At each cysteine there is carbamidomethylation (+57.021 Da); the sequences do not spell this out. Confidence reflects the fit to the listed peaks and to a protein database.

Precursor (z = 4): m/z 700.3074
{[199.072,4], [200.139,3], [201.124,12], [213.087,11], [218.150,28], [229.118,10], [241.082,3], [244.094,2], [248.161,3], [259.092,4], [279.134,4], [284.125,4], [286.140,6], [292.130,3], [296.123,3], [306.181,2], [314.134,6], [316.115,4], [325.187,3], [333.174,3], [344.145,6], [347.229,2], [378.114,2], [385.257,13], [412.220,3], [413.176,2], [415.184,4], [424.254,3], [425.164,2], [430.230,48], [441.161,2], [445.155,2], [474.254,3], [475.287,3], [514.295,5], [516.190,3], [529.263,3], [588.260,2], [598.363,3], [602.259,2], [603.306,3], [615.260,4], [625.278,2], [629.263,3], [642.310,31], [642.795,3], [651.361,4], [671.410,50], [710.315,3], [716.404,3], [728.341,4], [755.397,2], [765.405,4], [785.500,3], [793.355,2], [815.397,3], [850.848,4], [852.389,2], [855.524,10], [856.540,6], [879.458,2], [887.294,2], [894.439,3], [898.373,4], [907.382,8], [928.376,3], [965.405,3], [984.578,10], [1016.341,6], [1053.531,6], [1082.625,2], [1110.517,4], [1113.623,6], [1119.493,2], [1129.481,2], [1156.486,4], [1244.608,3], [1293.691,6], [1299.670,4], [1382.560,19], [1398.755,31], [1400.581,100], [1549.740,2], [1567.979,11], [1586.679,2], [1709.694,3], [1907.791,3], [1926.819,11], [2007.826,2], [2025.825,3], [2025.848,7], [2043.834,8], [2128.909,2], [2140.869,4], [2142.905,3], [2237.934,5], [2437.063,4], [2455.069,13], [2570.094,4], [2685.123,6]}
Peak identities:
y2 +AK: 218.150
y3 +D: 333.174
y4 +P: 430.230
y6 +PD: 642.310
y7 +I: 755.397
y10 +PE[+37.9469]H: 1156.486
y11²⁺ +K: 642.795
y13²⁺ +WD: 793.355
y16 +PED: 1926.819
y21: 2455.069
y22 +D: 2570.094
y23 +D: 2685.123
b2 +ID: 229.118
b3 +D: 344.145
b17: 2043.834
y2-H2O: 200.139
y4-H2O: 412.220
y6-NH3: 625.278
y21-H2O: 2437.063
b12-NH3: 1382.560
b17-H2O: 2025.825
a2: 201.124
internal PDA: 284.125
internal DPT-H2O: 296.123
internal DPT: 314.134
internal PDPD: 425.164
internal PTDSK: 529.263
Peptide: IDDPTDSKPEDWDKPEHIPDPDAK with a calcium ion in place of two protons (+37.947 Da) (unlocalised) (0.90)
From protein: Calreticulin (Calr, P14211) | Position in protein: 225-248

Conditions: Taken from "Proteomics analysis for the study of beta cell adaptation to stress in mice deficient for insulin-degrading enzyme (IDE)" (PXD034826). Derived from Mus musculus. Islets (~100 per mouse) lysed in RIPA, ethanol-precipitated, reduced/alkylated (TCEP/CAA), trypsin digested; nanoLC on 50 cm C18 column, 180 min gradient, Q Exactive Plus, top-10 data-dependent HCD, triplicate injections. The sample: strain: NOD; material: pancreatic islets. Digestion protease: trypsin. Peaks come from MaxQuant's processed lists, in which most multiply charged fragments are given as 1+.